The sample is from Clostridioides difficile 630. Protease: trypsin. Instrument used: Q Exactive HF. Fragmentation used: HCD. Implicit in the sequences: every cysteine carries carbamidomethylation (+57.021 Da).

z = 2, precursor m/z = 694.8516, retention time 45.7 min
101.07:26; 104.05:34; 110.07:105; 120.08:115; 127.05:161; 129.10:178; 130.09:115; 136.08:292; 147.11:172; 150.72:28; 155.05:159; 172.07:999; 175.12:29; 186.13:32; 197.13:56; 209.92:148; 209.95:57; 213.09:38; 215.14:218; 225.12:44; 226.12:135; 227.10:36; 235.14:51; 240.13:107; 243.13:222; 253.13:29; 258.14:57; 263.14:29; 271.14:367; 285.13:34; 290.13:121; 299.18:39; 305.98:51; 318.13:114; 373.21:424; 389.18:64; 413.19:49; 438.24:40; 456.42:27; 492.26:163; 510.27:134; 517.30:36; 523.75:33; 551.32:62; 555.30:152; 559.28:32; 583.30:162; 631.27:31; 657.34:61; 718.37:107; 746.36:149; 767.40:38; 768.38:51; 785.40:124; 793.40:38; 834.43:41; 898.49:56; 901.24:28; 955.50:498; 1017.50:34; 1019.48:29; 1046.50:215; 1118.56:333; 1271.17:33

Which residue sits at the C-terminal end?
K, lysine.

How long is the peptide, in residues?
Its length is 12 residues.

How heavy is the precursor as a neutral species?
1387.689 Da, found by subtracting 1.00728 from the m/z and multiplying the difference by 2.

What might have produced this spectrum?
1. GNVYGIQFHPEK	99%

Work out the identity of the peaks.
Q immonium 101.07; H immonium 110.07; F immonium 120.08; y1-H2O 129.10; y1-NH3 130.09; Y immonium 136.08; y1 147.11; b2-NH3 155.05; b2 172.07; int(PE) 227.10; int(VY-CO) 235.14; b3-H2O 253.13; y2-H2O 258.14; int(VY) 263.14; b3 271.14; int(FH) 285.13; y3 373.21; int(QFH) 413.19; y4-H2O 492.26; y4 510.27; y5 657.34; y6-NH3 768.38; y6 785.40; y7 898.49; y8 955.50; y9 1118.56

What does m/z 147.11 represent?
The peak at m/z 147.11 is y1: the last residue (K), charge 1+.

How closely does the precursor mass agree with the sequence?
The calculated value is m/z 694.8515, and the resulting error is +0.1 ppm.

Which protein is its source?
Imidazole glycerol phosphate synthase subunit HisH (hisH, Q18C72), residues 173 to 184.

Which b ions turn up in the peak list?
b2 and b3.